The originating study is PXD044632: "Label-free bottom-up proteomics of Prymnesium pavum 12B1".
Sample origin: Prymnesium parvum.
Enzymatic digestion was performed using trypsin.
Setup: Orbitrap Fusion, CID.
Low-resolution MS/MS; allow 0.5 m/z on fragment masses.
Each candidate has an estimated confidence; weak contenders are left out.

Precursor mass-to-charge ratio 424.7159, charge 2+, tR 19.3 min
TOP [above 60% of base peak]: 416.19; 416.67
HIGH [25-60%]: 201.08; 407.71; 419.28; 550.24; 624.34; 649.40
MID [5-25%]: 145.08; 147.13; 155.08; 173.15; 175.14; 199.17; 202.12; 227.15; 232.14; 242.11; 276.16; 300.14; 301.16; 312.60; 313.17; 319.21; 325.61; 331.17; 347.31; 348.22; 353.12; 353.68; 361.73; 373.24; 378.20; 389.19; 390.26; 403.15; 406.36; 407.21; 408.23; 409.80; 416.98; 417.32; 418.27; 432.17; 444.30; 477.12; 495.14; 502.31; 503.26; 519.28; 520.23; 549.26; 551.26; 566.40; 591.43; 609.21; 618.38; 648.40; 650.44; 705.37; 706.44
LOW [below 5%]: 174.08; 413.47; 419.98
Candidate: AEVMAATR
Estimated probability: 0.99
Modified residues: none; Chemical formula: C34H61N11O12S; Calculated mass: 847.4222 Da; Matched intensity: 39%; Bond coverage: 7 of 7; Taxon: Prymnesium parvum; Residues the ladder does not order: none
Identified fragments:
173.15 a2+
175.14 y1+
201.08 b2+
276.16 y2+
300.14 b3+
347.31 y3+
389.19 y7++
416.19 precursor-H2O++
416.67 precursor-NH3++
418.27 y4+
502.31 b5+
549.26 y5+
648.40 y6+